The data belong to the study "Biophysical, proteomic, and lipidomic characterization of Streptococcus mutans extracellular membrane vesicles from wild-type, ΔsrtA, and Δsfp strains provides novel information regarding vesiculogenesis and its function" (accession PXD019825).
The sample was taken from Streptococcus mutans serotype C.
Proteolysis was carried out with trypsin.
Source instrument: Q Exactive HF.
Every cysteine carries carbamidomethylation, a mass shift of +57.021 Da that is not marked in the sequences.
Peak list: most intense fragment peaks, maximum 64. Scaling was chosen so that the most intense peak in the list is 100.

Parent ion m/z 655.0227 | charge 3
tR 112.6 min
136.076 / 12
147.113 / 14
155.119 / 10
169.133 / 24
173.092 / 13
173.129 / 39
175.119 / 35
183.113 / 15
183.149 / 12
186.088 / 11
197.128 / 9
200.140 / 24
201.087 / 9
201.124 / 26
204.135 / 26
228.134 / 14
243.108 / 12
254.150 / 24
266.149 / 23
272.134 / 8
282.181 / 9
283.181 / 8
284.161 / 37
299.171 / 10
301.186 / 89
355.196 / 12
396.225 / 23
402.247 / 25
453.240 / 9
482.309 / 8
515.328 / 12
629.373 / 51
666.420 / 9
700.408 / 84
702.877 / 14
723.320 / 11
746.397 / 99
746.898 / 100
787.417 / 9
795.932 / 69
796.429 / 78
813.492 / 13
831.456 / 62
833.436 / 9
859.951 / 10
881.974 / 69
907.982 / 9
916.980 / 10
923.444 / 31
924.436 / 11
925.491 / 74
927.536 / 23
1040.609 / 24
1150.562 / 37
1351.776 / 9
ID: LSTAVSNLDINIANILNR with a sodium ion in place of a proton (+21.982 Da); the site is not settled
Certainty: good, 90%
Organism: Streptococcus mutans
Fragment assignments:
- 746.898: y13++ isotope
- 746.397: y13++
- 700.408: y6
- 796.429: y14++ isotope
- 925.491: y17++
- 795.932: y14++
- 881.974: y16++
- 831.456: y15++
- 629.373: y5
- 173.129: a2
- 1150.562: b11
- 284.161: b3-H2O
- 175.119: y1
- 923.444: b9
- 201.124: b2
- 402.247: y3
- 200.140: int NL-CO
- 1040.609: y9
- 927.536: y8
- 183.113: b2-H2O
- 702.877: y12++
- 228.134: int NL
- 813.492: y7
- 173.092: int TA
- 355.196: b4-H2O
- 515.328: y4
- 186.088: int AN
- 916.980: y17-NH3++
- 299.171: int NIA
- 787.417: y14-NH3++
- 272.134: y2-NH3